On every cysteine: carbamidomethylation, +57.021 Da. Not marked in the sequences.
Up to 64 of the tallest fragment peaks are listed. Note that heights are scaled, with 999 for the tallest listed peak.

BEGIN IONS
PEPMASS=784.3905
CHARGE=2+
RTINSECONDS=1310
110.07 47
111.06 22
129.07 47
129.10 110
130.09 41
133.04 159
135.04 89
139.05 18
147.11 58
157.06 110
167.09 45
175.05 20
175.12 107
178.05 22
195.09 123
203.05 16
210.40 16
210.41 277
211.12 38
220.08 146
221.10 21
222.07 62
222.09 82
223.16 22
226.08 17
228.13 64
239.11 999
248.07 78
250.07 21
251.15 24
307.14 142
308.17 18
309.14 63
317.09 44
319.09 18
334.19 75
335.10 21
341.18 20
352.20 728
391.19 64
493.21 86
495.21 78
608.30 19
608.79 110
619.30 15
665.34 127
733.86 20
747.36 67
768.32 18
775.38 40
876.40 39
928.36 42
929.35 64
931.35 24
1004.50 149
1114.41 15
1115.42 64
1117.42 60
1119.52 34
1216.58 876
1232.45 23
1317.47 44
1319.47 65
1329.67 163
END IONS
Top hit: THLPDKEQVESER
Confidence: confident
Mods: none; Monoisotopic mass: 1566.7638 Da; Precursor error: +1.7 ppm; Protein's organism: Macrostomum lignano; Neutral mass: 1566.766 Da
Ion assignments: 239.11 [b2]; 1216.58 [y10]; 352.20 [b3]; 1329.67 [y11]; 1004.50 [y8]; 665.34 [y11++]; 608.79 [y10++]; 175.12 [y1]; 334.19 [b3-H2O]; 747.36 [y6]; 391.19 [y3]; 228.13 [int(QV)]; 110.07 [H immonium]; 775.38 [prec-H2O++]; 876.40 [y7]; 211.12 [a2]; 1119.52 [y9]; 251.15 [int(HL)]; 223.16 [int(HL-CO)]; 221.10 [b2-H2O]; 733.86 [y12++]; 341.18 [int(PDK)]; 619.30 [y5]

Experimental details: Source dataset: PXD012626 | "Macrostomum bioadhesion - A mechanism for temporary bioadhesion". Origin (species): Macrostomum lignano. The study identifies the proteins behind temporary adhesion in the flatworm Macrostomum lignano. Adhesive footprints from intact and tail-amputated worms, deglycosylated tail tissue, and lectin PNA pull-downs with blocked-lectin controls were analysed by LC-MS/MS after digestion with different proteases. The sample: strain: DV1; material: tail tissue; extract: deglycosylated. Proteins were cut into peptides with trypsin. Precursors were fragmented using HCD; instrument: Q Exactive.